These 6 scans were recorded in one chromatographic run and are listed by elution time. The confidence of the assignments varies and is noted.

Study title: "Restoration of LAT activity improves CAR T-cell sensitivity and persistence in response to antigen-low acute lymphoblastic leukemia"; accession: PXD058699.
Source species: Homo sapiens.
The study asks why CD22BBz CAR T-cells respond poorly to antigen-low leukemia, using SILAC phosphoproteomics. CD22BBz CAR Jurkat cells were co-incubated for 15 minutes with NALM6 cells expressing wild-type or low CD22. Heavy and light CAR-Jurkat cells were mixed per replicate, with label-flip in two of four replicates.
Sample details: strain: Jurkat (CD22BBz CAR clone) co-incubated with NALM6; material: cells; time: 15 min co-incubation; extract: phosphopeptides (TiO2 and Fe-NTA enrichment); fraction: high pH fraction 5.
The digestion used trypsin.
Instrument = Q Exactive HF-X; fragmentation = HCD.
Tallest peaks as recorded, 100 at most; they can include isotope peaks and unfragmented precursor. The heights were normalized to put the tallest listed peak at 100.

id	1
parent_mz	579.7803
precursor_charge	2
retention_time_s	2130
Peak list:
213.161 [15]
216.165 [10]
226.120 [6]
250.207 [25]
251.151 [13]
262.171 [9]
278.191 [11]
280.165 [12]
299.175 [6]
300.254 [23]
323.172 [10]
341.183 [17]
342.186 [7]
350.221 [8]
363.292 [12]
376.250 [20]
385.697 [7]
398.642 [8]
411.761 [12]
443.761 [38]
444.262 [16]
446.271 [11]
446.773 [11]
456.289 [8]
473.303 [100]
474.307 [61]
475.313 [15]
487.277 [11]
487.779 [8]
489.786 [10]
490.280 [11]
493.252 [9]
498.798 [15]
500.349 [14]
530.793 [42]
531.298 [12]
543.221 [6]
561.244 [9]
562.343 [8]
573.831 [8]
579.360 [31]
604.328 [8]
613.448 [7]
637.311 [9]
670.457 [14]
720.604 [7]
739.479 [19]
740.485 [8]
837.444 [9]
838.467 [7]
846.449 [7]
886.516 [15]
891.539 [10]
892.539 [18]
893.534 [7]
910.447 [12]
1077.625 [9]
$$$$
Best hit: SSM(+15.99)S(+79.97)GLHLVK(+4.03)
Estimated confidence: near certain
PTMs: oxidation on M3, phosphorylation on S4 and a SILAC label on K10
Calculated mass: 1157.5454 Da
Error: +0.6 ppm
Fragment ions: 530.79 = prec-H3PO4++; 443.76 = y8-H3PO4++; 250.21 = y2; 739.48 = y7-H3PO4; 444.26 = y8-H3PO4++ isotope; 886.52 = y8-H3PO4; 670.46 = y6; 500.35 = y4; 363.29 = y3; 910.45 = b9-H3PO4; 531.30 = prec-H3PO4++ isotope; 487.28 = y9-H3PO4++; 837.44 = y7; 561.24 = b6-H3PO4; 740.49 = y7-H3PO4 isotope; 398.64 = b7++; 487.78 = y9-H3PO4++ isotope; 350.22 = int. HLV

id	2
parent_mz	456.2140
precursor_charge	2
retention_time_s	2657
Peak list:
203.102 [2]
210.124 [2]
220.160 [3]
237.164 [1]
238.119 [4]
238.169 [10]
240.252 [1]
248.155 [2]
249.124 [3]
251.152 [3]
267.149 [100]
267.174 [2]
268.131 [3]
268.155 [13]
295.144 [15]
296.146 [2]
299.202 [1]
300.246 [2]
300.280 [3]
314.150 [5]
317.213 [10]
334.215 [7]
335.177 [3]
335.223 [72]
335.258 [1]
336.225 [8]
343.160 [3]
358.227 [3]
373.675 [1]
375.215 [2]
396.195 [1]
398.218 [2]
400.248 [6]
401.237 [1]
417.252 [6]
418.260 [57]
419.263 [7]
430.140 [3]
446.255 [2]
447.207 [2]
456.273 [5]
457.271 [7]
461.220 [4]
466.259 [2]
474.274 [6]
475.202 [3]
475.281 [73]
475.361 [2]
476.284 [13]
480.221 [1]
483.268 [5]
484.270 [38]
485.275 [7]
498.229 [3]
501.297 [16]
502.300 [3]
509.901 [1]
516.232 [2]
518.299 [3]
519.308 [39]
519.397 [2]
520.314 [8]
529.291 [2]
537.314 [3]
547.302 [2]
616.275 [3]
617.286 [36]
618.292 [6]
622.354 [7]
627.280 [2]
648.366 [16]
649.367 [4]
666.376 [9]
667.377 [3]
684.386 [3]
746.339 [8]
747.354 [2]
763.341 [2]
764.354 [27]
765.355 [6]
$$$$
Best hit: FFTT(+79.97)PSK(+4.03)
Estimated confidence: near certain
PTMs: phosphorylation on T4 and a SILAC label on K7
Calculated mass: 910.4139 Da
Error: -0.5 ppm
Fragment ions: 267.15 = a2; 335.22 = y3; 418.26 = y4-H3PO4; 519.31 = y5-H3PO4; 617.29 = y5; 764.35 = y6; 295.14 = b2; 268.16 = a2 isotope; 317.21 = y3-H2O; 238.17 = y2; 666.38 = y6-H3PO4; 520.31 = y5-H3PO4 isotope; 336.23 = y3 isotope; 746.34 = y6-H2O; 419.26 = y4-H3PO4 isotope; 618.29 = y5 isotope; 765.36 = y6 isotope; 249.12 = int. FT; 667.38 = y6-H3PO4 isotope; 430.14 = int. FTT(+79.97); 498.23 = y4-H2O; 220.16 = y2-H2O; 447.21 = prec-H2O++; 296.15 = b2 isotope; 516.23 = y4; 373.68 = y6-H2O++; 396.20 = b3

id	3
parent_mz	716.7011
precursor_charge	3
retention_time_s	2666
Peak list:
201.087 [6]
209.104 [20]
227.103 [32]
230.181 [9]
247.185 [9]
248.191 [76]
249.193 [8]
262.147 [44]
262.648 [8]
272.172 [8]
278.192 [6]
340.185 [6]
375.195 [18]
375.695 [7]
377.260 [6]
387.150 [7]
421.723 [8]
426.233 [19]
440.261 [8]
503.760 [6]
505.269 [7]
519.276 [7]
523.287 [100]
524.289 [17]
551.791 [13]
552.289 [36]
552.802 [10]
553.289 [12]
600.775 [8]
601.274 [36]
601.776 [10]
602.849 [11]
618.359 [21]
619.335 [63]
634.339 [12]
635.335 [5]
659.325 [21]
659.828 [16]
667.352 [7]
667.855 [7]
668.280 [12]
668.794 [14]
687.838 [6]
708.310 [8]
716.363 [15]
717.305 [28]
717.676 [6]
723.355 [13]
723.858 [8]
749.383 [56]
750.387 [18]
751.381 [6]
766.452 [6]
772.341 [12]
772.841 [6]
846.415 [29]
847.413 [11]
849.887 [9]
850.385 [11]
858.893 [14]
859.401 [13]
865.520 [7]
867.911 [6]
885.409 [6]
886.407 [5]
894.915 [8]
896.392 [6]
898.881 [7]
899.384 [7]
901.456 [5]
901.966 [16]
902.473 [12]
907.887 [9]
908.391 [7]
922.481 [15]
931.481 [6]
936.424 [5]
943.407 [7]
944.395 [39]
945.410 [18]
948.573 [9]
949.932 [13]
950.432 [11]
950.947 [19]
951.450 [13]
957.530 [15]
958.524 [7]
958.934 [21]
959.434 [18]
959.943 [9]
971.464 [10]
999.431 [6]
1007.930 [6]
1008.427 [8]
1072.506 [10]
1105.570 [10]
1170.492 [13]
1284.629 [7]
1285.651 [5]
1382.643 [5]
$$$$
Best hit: R(+6.02)GS(+79.97)LSNAGDPEIVK(+4.03)SPSDPK(+4.03)
Estimated confidence: toss-up
Also possible: R(+6.02)GSLS(+79.97)NAGDPEIVK(+4.03)SPSDPK(+4.03), toss-up
Fragment ions (best match): 248.19 = y2; 749.38 = b14-NH3++; 944.40 = b9; 846.42 = b9-H3PO4; 950.95 = b18++; 901.97 = b18-H3PO4++; 951.45 = b18++ isotope; 1170.49 = b11; 634.34 = y6; 902.47 = b18-H3PO4++ isotope; 772.34 = b7; 847.41 = b9-H3PO4 isotope; 602.85 = y11++; 1072.51 = b11-H3PO4; 230.18 = y2-H2O; 249.19 = y2 isotope; 387.15 = b3; 865.52 = y8; 766.45 = y7; 340.19 = int. PEI; 1382.64 = b13

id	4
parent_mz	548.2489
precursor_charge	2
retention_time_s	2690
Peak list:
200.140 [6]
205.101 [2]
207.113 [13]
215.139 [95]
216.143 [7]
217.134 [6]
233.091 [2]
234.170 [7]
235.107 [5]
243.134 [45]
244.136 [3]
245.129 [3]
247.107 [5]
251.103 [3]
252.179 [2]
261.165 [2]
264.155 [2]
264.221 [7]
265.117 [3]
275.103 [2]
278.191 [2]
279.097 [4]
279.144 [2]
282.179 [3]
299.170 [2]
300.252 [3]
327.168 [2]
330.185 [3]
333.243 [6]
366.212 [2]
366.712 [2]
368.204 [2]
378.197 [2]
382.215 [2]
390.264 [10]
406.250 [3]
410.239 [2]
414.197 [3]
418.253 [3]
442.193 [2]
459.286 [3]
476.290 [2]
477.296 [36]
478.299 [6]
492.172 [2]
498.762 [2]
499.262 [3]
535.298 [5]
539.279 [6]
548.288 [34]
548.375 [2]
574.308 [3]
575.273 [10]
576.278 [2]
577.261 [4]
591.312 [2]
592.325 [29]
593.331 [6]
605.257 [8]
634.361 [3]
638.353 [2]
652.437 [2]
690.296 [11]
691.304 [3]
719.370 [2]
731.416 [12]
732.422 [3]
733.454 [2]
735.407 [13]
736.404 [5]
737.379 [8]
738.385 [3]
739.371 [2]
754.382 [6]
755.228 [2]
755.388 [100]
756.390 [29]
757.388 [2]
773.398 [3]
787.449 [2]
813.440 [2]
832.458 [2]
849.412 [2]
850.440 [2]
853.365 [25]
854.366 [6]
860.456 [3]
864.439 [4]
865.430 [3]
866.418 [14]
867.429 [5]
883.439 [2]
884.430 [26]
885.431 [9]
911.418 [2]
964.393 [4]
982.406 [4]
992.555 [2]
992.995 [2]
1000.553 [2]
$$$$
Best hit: LEYDSGS(+79.97)LK(+4.03)
Estimated confidence: very likely
Also possible: LEYDS(+79.97)GSLK(+4.03), long shot
PTMs: phosphorylation on S7 and a SILAC label on K9
Calculated mass: 1094.4835 Da
Error: -0.2 ppm
Fragment ions (best match): 755.39 = y7-H3PO4; 215.14 = a2; 243.13 = b2; 477.30 = y5-H3PO4; 592.33 = y6-H3PO4; 756.39 = y7-H3PO4 isotope; 884.43 = y8-H3PO4; 853.37 = y7; 690.30 = y6; 390.26 = y4-H3PO4; 575.27 = y5; 885.43 = y8-H3PO4 isotope; 216.14 = a2 isotope; 264.22 = y2; 593.33 = y6-H3PO4 isotope; 854.37 = y7 isotope; 333.24 = y3-H3PO4; 478.30 = y5-H3PO4 isotope; 964.39 = y8-H2O; 982.41 = y8; 279.10 = int. YD; 244.14 = b2 isotope; 414.20 = y3-NH3; 499.26 = prec-H3PO4++; 691.30 = y6 isotope; 251.10 = int. YD-CO; 757.39 = y7-H3PO4 2nd isotope; 576.28 = y5 isotope

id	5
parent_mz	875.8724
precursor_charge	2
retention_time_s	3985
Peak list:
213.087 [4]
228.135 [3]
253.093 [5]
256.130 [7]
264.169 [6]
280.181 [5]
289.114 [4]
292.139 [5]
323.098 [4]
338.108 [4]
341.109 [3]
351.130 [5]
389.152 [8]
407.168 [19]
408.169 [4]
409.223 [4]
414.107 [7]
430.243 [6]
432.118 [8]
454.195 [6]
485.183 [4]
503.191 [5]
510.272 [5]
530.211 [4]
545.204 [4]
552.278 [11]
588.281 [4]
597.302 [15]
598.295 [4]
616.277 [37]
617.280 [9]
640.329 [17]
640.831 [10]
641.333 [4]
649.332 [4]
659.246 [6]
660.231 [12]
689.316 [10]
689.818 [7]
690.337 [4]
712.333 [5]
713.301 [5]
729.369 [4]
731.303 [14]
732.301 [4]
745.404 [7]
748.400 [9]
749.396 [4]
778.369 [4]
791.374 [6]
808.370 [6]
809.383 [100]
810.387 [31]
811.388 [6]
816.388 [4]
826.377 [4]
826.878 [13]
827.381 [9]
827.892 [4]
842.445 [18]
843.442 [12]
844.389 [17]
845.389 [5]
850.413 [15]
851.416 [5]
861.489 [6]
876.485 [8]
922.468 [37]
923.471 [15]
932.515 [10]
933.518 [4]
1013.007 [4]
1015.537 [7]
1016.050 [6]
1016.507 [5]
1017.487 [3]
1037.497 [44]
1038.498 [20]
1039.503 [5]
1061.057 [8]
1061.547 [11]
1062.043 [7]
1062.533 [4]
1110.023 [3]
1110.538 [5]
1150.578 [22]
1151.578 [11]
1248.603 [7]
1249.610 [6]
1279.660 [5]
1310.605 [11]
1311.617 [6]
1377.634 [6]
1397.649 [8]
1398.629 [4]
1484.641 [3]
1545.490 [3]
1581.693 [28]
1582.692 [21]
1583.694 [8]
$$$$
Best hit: VS(+79.97)SSC(+57.02)LDLPDSTEEK(+4.03)
Estimated confidence: toss-up
Also possible: VSS(+79.97)SC(+57.02)LDLPDSTEEK(+4.03), toss-up
Fragment ions (best match): 809.38 = y7; 1037.50 = y9; 616.28 = b6-H3PO4; 922.47 = y8; 810.39 = y7 isotope; 1150.58 = y10; 1038.50 = y9 isotope; 844.39 = b8-H3PO4; 597.30 = y5; 923.47 = y8 isotope; 731.30 = b7-H3PO4; 826.88 = prec-H3PO4++; 1151.58 = y10 isotope; 1310.61 = y11; 827.38 = prec-H3PO4++ isotope; 617.28 = b6-H3PO4 isotope; 389.15 = int. C(+57.02)LD; 1397.65 = y12; 256.13 = b3-H3PO4; 811.39 = y7 2nd isotope; 1311.62 = y11 isotope; 791.37 = y7-H2O; 845.39 = b8-H3PO4 isotope; 1039.50 = y9 2nd isotope; 712.33 = y6; 503.19 = b5-H3PO4; 280.18 = y2; 510.27 = y4; 732.30 = b7-H3PO4 isotope; 530.21 = int. PDSTE; 213.09 = int. PD; 409.22 = y3

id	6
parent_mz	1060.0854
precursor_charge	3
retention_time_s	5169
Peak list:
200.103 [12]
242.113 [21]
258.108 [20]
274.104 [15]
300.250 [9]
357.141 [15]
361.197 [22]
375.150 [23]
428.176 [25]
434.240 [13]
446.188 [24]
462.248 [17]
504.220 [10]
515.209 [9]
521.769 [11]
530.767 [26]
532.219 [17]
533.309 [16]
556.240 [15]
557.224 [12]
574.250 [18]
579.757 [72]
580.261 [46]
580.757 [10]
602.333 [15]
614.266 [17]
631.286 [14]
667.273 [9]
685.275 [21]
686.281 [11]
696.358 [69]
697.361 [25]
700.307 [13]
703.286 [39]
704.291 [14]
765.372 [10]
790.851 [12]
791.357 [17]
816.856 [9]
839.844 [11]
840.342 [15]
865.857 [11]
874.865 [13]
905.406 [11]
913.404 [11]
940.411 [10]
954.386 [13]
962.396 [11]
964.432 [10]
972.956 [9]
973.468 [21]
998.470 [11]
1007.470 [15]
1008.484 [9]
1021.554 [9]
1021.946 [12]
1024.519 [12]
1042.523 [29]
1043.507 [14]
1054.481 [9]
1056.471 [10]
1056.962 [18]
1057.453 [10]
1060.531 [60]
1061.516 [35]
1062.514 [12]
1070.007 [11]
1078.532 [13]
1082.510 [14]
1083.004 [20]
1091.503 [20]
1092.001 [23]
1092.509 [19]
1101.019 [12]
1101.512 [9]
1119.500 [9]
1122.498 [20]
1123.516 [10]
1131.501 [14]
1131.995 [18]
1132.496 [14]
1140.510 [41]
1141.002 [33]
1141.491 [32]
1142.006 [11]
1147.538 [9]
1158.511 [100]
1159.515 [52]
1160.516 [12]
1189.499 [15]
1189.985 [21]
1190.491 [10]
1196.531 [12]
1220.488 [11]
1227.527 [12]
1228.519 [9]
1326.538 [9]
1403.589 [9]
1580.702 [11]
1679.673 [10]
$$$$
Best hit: TSADAQEPAS(+79.97)PVVS(+79.97)PQQS(+79.97)PPTS(+79.97)PHTWR
Estimated confidence: very likely
PTMs: phosphorylation on S10, phosphorylation on S14, phosphorylation on S18 and phosphorylation on S22
Calculated mass: 3177.2284 Da
Error: +1.9 ppm
Fragment ions: 1158.51 = y9; 579.76 = y9++; 696.36 = y5; 1159.52 = y9 isotope; 580.26 = y9++ isotope; 1140.51 = y9-H2O; 703.29 = b7; 530.77 = y9-H3PO4++; 428.18 = b5-H2O; 697.36 = y5 isotope; 446.19 = b5; 375.15 = b4; 361.20 = y2; 242.11 = b3-H2O; 685.28 = b7-H2O; 258.11 = int. QE; 574.25 = b6; 614.27 = y10-H3PO4++; 462.25 = y3; 791.36 = y13-H3PO4++ isotope; 532.22 = int. PAS(+79.97)PV; 357.14 = b4-H2O; 274.10 = int. SAD; 1189.50 = y20-H3PO4++; 556.24 = b6-H2O; 840.34 = y13++ isotope; 704.29 = b7 isotope; 631.29 = int. PAS(+79.97)PVV; 200.10 = int. AQ; 1227.53 = y10-H3PO4; 1021.95 = y17-H3PO4++; 557.22 = b6-NH3; 1160.52 = y9 2nd isotope; 790.85 = y13-H3PO4++; 686.28 = b7-H2O isotope; 839.84 = y13++; 1580.70 = y13-H3PO4; 765.37 = y6-H3PO4; 940.41 = b10-H3PO4; 1228.52 = y10-H3PO4 isotope